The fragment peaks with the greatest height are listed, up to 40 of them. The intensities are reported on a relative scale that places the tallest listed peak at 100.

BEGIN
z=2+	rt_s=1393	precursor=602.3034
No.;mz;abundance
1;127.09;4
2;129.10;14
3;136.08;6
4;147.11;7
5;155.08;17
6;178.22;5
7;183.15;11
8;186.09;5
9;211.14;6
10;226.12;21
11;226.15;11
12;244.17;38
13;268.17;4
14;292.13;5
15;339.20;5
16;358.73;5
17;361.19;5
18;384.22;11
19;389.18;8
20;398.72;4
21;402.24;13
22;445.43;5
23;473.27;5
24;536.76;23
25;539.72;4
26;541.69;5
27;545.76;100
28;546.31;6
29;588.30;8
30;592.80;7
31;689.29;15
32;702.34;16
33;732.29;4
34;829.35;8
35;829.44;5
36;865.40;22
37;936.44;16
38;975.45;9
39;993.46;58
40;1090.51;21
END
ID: IPGAYNADGTPK (secure, 99%)
Modifications: none; Elemental formula: C53H82N14O18; Monoisotopic mass: 1202.5932 Da; Mass error: -0.8 ppm; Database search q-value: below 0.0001; Organism: Flavobacterium johnsoniae; Measured neutral mass: 1202.592 Da
Ions assigned:
y1: 147.11
y2: 244.17
y4: 402.24
y6: 588.30
y7: 702.34
y8: 865.40
y9: 936.44
y10: 993.46
y11: 1090.51
y11++: 545.76
b2: 211.14
b3: 268.17
b4: 339.20
y1-H2O: 129.10
y2-H2O: 226.15
y4-H2O: 384.22
y10-H2O: 975.45
y11-H2O++: 536.76
a2: 183.15
int PG-CO: 127.09
int PG: 155.08
int NA: 186.09
int PGA: 226.12
int GAY: 292.13
int PGAY: 389.18
immonium Y: 136.08

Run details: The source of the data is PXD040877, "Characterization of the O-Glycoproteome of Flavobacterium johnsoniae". The material is from Flavobacterium johnsoniae UW101. Experimental condition: strain: UW101; extract: SDS-PAGE gel bands, trypsin digest. Proteolysis: trypsin. These spectra were measured on Orbitrap Fusion Lumos.